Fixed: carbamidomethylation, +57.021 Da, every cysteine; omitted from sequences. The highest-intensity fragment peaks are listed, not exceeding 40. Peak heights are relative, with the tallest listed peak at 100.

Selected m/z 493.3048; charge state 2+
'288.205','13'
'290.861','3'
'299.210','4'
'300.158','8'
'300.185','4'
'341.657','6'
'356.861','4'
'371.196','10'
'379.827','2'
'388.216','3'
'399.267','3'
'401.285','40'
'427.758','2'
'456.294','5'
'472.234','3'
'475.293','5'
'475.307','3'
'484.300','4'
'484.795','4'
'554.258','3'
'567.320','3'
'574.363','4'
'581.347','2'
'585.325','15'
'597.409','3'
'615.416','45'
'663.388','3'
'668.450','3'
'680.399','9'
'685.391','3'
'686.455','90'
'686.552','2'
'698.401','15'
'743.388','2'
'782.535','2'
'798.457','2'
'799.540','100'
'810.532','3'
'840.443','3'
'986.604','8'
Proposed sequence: GEIAK[+86.0368]IIR
Conf.: 90%
Molecular formula: C44H80N12O13 | Calculated mass: 984.5968 Da | Mass error: -1.8 ppm | Intensity explained: 80% | Cleavages seen: 5 of 7 | Protein match: OCIA domain-containing protein 2 (Ociad2, Q9D8W7)
Annotation: y_2 = 288.205, b_3 = 300.158, b_4 = 371.196, y_3 = 401.285, precursor-H2O++ = 484.300, precursor-NH3++ = 484.795, b_5-H2O = 567.320, b_5 = 585.325, y_4-H2O = 597.409, y_4 = 615.416, b_6-H2O = 680.399, y_5 = 686.455, b_6 = 698.401, y_6 = 799.540

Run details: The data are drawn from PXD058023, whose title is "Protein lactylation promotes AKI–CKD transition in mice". The sample material stems from Mus musculus. Conditions of this sample: material: kidney. Proteolytic enzyme: trypsin. Acquired on timsTOF Pro. Processing: isotope clusters collapsed and converted to charge 1; other peaks left as measured.